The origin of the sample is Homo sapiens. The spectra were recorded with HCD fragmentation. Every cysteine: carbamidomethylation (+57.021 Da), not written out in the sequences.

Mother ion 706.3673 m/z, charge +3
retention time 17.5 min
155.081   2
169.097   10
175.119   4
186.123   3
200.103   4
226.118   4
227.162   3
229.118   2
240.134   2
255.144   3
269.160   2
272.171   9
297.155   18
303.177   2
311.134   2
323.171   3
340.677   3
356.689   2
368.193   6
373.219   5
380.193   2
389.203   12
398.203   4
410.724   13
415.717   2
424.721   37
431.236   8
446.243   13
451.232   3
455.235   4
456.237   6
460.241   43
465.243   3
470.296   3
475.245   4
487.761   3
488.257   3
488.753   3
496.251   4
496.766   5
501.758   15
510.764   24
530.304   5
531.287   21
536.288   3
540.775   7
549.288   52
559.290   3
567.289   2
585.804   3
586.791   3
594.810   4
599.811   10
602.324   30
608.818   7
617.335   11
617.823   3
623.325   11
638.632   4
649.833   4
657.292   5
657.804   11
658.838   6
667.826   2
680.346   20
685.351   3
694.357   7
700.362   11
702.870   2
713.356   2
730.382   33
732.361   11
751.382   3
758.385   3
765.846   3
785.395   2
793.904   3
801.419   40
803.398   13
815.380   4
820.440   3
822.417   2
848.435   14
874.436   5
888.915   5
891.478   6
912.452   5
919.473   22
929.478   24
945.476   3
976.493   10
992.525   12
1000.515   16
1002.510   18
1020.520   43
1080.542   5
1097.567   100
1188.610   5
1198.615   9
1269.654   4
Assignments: internal GP (155.081); internal PA (169.097); y1 (175.119); internal AQ (200.103); internal PAG (226.118); internal PAA (240.134); y2-NH3 (255.144); y2 (272.171); internal PAQ (297.155); internal PAGP (323.171); b7^2+ (340.677); y7-H2O^2+ (356.689); internal PAQA (368.193); y3 (373.219); b8^2+ (389.203); internal TPAQ (398.203); b9-H2O^2+ (415.717); b9^2+ (424.721); b10-H2O^2+ (451.232); b4 (455.235); y9-H2O^2+ (456.237); b10^2+ (460.241); y9^2+ (465.243); internal PAQAQ (496.251); b11-H2O^2+ (501.758); b11^2+ (510.764); y5 (531.287); y11-NH3^2+ (540.775); y11^2+ (549.288); b12^2+ (559.290); internal PAQAQA (567.289); b13-H2O^2+ (585.804); b13^2+ (594.810); y12^2+ (599.811); y6 (602.324); b6 (623.325); b14-H2O^2+ (649.833); b14^2+ (658.838); b7 (680.346); b15-H2O^2+ (685.351); b15^2+ (694.357); prec-H2O^3+ (700.362); y7-NH3 (713.356); y7 (730.382); b16^2+ (758.385); b17-NH3^2+ (785.395); b17^2+ (793.904); y8 (801.419); a9 (820.440); b9 (848.435); a10 (891.478); y9-NH3 (912.452); b10 (919.473); y9 (929.478); a11 (992.525); y10 (1000.515); b11-H2O (1002.510); b11 (1020.520); y11-NH3 (1080.542); y11 (1097.567); b13 (1188.610); y12 (1198.615); y13 (1269.654)
Suggested sequence: PNRSPAGPAATPAQAQAASTPR
Confidence: 0.99
Runners-up: nothing close
PTMs: none
From protein: Treacle protein (TCOF1, Q13428)
Neutral mass: 2116.080 Da